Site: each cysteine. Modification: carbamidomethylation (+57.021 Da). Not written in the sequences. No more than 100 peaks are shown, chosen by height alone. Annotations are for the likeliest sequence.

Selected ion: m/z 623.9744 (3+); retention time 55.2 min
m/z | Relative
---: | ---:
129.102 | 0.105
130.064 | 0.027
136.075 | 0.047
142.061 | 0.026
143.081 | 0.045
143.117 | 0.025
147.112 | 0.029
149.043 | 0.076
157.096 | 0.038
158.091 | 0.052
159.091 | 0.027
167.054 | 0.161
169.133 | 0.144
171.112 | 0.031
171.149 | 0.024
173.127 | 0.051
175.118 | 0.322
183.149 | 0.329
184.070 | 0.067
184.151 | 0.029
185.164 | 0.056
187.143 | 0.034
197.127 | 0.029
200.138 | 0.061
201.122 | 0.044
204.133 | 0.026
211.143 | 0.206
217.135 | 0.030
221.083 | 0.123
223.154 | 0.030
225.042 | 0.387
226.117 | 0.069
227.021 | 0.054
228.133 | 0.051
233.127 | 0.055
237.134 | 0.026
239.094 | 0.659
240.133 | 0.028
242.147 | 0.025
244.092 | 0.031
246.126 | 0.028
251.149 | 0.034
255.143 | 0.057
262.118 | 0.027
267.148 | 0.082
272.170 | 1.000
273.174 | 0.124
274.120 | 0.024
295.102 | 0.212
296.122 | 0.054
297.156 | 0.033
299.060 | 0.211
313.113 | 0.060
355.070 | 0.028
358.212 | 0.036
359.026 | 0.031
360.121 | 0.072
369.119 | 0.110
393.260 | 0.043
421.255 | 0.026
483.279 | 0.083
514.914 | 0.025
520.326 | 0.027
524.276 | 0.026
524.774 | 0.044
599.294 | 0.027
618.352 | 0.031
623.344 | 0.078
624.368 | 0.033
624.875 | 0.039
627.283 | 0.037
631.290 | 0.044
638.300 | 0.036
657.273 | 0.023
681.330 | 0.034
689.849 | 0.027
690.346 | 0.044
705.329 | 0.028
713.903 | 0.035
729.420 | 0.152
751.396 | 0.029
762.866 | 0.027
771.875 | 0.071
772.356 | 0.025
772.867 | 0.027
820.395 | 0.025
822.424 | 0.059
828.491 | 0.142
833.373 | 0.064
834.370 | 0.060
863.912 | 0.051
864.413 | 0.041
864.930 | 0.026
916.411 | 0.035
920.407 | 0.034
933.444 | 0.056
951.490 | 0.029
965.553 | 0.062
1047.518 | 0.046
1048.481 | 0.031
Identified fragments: 175.118 y1 +R, 272.170 y2 +P, 833.373 y7, 920.407 y8 +S, 211.143 b2 +LP, 158.091 y1-NH3, 255.143 y2-NH3, 183.149 a2, 358.212 internal PIF, 360.121 internal PM[Oxidation]D, 184.151 a2+i, 273.174 y2+i, 834.370 y7+i
Best candidate: LPIFLDNHSTTPM[Oxidation]DPR
Estimated probability: 0.90
Close rivals: none
Modifications: oxidation on M13
Precursor error: -4.1 ppm
Explained intensity: 31%
Bond coverage: 5 of 15
Protein: Cysteine desulfurase IscS (iscS, A0A0K2GIC1)
Residues: 3-18
Protein's organism: Nitrospira moscoviensis
Neutral mass: 1868.901 Da
Order taken from the database: L1-P2, I3-H8, T10-D14

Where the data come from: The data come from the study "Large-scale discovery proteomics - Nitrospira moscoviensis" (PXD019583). Species of origin: Nitrospira moscoviensis. Recorded for this sample: run type: fraction series; strain: M-1; genome: NZ_CP011801.1; material: cells; medium: NOB mineral salts medium with nitrite; setting: membrane bioreactor, steady state; extract: soluble protein fraction, high pH reversed-phase fractionated; fraction: high pH fraction 6. Protein cleavage by trypsin. Instrument: Q Exactive.